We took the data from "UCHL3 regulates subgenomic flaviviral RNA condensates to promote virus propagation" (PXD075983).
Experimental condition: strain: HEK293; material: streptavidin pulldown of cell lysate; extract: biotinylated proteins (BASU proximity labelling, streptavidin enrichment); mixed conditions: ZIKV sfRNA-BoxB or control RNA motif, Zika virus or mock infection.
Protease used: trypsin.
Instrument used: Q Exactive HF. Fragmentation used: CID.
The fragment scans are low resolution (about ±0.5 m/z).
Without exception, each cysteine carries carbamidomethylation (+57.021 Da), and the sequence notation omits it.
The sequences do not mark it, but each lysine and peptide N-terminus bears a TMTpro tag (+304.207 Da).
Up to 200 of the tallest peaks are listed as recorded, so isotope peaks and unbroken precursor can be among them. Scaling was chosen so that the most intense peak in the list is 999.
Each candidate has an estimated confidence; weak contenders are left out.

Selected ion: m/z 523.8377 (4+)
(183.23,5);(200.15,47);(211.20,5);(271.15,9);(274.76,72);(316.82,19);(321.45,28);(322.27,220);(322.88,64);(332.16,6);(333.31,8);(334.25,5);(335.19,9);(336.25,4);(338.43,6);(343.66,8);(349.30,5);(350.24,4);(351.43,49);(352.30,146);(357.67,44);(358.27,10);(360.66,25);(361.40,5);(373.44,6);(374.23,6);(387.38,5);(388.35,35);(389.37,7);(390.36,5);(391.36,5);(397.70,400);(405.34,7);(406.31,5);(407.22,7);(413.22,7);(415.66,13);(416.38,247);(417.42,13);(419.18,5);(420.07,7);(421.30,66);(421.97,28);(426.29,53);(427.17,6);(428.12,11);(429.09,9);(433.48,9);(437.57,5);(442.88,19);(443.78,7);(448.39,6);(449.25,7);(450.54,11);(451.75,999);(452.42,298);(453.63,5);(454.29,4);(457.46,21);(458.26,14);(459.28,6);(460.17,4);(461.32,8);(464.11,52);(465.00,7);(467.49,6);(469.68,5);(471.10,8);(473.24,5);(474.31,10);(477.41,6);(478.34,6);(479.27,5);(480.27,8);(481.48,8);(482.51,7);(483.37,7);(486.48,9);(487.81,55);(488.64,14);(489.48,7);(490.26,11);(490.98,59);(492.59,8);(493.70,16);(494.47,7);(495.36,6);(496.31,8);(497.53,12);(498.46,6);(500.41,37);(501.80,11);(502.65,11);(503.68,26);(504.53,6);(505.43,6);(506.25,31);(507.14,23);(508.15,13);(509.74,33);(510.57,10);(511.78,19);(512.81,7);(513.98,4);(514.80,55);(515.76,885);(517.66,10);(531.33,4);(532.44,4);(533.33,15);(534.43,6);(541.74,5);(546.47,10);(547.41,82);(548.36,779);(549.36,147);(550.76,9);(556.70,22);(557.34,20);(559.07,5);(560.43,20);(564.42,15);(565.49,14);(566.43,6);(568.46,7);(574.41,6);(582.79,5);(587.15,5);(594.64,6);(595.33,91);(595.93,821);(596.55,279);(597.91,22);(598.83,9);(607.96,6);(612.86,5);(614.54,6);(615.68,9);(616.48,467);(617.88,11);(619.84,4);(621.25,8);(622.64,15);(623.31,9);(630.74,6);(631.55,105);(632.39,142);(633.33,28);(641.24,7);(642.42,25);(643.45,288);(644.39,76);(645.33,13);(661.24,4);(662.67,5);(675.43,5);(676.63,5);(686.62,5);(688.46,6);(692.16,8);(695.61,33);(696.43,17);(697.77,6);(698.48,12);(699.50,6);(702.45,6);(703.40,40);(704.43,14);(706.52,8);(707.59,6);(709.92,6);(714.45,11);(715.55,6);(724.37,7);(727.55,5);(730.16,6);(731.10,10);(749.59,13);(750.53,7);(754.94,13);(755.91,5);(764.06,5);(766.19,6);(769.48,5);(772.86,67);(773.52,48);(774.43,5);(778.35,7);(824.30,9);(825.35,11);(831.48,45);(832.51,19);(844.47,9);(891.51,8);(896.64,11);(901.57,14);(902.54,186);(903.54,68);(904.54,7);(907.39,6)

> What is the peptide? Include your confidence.
DLVAQAPLKPK - secure, 99%

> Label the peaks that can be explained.
352.30 b4^2; 397.70 y5^3; 416.38 b5^2; 451.75 b6^2; 500.41 b7^2; 547.41 y4^2; 548.36 y2; 549.36 y2 iso1; 595.93 y5^2; 631.55 y6^2; 632.39 b3; 633.33 b3 iso1; 695.61 y7^2; 703.40 b4; 704.43 b4 iso1; 831.48 b5; 832.51 b5 iso1; 902.54 b6; 903.54 b6 iso1